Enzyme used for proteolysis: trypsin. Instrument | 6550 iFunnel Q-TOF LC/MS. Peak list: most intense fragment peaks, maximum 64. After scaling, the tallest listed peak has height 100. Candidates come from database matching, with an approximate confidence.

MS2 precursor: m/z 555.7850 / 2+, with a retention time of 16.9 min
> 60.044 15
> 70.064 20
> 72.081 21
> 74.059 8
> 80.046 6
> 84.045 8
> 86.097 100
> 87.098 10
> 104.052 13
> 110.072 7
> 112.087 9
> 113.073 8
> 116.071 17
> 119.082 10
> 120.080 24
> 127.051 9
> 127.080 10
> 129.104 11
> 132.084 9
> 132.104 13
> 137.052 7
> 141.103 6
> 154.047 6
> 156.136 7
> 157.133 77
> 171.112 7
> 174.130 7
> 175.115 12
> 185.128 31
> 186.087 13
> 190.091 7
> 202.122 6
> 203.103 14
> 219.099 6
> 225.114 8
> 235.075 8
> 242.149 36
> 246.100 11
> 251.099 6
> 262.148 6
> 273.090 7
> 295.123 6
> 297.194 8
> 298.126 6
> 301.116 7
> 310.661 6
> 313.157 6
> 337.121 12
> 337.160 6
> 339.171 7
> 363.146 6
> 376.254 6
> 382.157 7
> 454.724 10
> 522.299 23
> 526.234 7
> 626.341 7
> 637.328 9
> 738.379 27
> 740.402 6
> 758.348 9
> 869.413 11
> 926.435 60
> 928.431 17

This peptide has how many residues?
10 residues long.

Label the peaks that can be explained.
175.115: y1 +R
262.148: y2 +S
522.299: y4 +LF
637.328: y5 +D
738.379: y6 +T
869.413: y7 +M
926.435: y8 +G
185.128: b2 +AL
242.149: b3 +G
157.133: a2
171.112: internal LG
60.044: Imm-S
74.059: Imm-T
86.097: Imm-L/I
104.052: Imm-M
112.087: Imm-R-NH3
120.080: Imm-F

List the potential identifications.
{"ALGMTDLFSR": 0.99}

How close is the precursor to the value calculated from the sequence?
The calculated m/z comes out at 555.7842, for an error of +1.4 ppm.

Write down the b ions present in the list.
b2 and b3.

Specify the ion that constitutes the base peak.
That's Imm-L/I at m/z 86.097, in other words the immonium ion of leucine or isoleucine.

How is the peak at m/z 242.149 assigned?
m/z 242.149 is due to b3, that is, the first 3 residues (ALG), charge 1+.